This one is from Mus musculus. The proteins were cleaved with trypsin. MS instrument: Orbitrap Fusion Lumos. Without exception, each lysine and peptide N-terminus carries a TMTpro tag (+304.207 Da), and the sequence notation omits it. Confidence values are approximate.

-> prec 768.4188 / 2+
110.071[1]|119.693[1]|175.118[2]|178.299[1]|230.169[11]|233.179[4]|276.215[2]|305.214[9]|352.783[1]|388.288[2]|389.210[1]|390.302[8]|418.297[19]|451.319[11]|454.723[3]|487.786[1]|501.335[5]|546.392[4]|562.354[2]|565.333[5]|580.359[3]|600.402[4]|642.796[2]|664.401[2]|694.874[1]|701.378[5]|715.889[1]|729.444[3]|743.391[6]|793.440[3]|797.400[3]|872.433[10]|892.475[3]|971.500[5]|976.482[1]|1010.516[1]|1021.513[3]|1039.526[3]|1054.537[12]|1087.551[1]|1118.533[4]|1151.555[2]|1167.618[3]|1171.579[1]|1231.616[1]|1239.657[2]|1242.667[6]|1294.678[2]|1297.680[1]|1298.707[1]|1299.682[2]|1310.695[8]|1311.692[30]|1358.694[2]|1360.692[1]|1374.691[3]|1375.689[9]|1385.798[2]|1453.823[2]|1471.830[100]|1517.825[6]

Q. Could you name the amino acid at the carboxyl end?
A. K = lysine.

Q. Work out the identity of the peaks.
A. {"y1 +K": 451.32, "y2 +E": 580.36, "y3 +M(+31.99)": 743.39, "y4 +E": 872.43, "y5 +V": 971.50, "y6 +M(+15.99)": 1118.53, "b1 +L": 418.30, "b2 +M(+15.99)": 565.33, "b3 +V": 664.40, "b4 +E": 793.44, "y2-H2O": 562.35, "y6-CH4SO": 1054.54, "b2-CH4SO": 501.34, "b3-CH4SO": 600.40, "b4-CH4SO": 729.44, "b5-CH4SO": 892.48, "b6-CH4SO": 1021.51, "a1": 390.30, "tag ion": 305.21}

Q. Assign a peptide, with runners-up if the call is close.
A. {"LM(+15.99)VEM(+31.99)EK": "fairly confident, 90%"}

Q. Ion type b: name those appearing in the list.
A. b1, b2, b3 and b4.

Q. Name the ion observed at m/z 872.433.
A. m/z 872.433 is due to y4, that is, the last 4 residues (EMEK), charge 1+.

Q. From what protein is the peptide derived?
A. Creatine kinase M-type (Ckm, P07310), residues 359 to 365.

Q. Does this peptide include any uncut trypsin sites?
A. It has none.